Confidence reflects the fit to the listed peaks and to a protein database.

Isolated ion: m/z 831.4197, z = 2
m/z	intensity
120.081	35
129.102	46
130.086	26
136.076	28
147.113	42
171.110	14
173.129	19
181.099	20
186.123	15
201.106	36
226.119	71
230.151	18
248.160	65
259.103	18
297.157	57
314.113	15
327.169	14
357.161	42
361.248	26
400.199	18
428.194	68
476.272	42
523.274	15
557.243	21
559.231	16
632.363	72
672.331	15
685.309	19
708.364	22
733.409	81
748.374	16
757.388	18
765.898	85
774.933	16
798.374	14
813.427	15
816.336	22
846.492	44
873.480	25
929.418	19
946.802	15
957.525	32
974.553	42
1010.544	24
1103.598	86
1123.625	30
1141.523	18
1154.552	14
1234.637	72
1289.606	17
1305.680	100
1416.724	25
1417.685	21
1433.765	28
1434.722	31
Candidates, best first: {"MPQAMEQLTGVDITK": "very strong"}
Mods: none
Mass error: +5.1 ppm
Backbone bonds with an ion: 12 of 14
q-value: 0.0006
Fragment ions: {"y12": 1305.680, "y10": 1103.598, "y14(2+)": 765.898, "y7": 733.409, "y11": 1234.637, "y6": 632.363, "int. PQ": 226.119, "b4": 428.194, "y2": 248.160, "int. PQA": 297.157, "y1-H2O": 129.102, "y8": 846.492, "b3": 357.161, "y9": 974.553, "y4": 476.272, "y1": 147.113, "a2": 201.106, "y9-NH3": 957.525, "y1-NH3": 130.086, "y3": 361.248, "y13-NH3": 1416.724, "b7": 816.336, "y13-H2O(2+)": 708.364, "int. PQAME": 557.243, "b8": 929.418, "y2-H2O": 230.151, "y14-NH3(2+)": 757.388, "a4": 400.199, "b5": 559.231}

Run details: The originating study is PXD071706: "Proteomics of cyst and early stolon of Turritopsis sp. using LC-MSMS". Recorded for this sample: organism: Turritopsis sp; material: cyst; treatment: mechanical injury. The peptides result from digestion with trypsin. Acquired on LTQ Orbitrap with HCD.